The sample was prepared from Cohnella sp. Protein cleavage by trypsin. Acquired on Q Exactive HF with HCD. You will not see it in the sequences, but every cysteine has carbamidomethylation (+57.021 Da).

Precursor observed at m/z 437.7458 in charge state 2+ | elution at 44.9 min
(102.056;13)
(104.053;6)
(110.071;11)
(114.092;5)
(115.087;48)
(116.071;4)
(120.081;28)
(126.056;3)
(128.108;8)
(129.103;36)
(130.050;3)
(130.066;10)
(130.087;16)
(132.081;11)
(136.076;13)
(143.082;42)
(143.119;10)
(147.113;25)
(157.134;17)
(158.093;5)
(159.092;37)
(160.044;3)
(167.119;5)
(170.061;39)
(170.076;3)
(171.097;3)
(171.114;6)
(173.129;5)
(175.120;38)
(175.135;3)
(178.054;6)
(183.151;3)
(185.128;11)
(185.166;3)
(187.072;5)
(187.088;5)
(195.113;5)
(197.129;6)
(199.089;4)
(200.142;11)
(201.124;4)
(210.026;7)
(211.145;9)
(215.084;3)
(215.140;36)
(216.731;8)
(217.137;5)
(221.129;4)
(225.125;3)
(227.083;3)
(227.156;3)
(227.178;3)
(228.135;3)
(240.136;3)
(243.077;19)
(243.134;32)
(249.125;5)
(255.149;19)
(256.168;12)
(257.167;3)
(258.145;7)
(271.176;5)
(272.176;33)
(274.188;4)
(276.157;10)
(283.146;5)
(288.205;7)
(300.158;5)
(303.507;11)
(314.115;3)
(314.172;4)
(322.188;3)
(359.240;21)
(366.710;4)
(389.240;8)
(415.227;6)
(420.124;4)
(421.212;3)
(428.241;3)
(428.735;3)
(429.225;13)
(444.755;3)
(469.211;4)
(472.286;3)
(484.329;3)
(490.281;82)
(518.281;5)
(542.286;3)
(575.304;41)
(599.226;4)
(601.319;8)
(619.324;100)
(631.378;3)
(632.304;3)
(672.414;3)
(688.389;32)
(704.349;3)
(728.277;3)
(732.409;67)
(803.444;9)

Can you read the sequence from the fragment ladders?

The neutral mass of the precursor (m/z 437.7458, 2+) is 873.477 Da.

Take water plus a proton (19.018) as the start and read the y series from the C-terminus:
y1 175.120: +156.102 = R
y2 288.205: +113.085 = L/I
y3 359.240: +71.035 = A
y4 490.281: +131.041 = M
y5 619.324: +129.043 = E
y6 732.409: +113.085 = L/I
y7 803.444: +71.035 = A
Beyond the last y ion, up to the whole peptide (MH+): 71.04 = A

b series (read from the N-terminus; start 1.007, a proton):
b2 143.082: +142.075 = a mass that would fit A + A
b3 256.168: +113.086 = L/I

The sequence assigned to this spectrum is AALEMALR, and its computed mass is 873.474 Da. Note that the steps do not separate L from I.

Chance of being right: 0.99
Annotation:
  619.324 y(5)
  490.281 y(4)
  732.409 y(6)
  115.087 a(2)
  143.082 b(2)
  175.120 y(1)
  359.240 y(3)
  102.056 immonium E
  256.168 b(3)
  803.444 y(7)
  601.319 y(5)-H2O
  288.205 y(2)
  104.053 immonium M
  158.093 y(1)-NH3
  271.176 y(2)-NH3
  314.172 int(ALE)
  366.710 y(6)++
  428.735 p-H2O++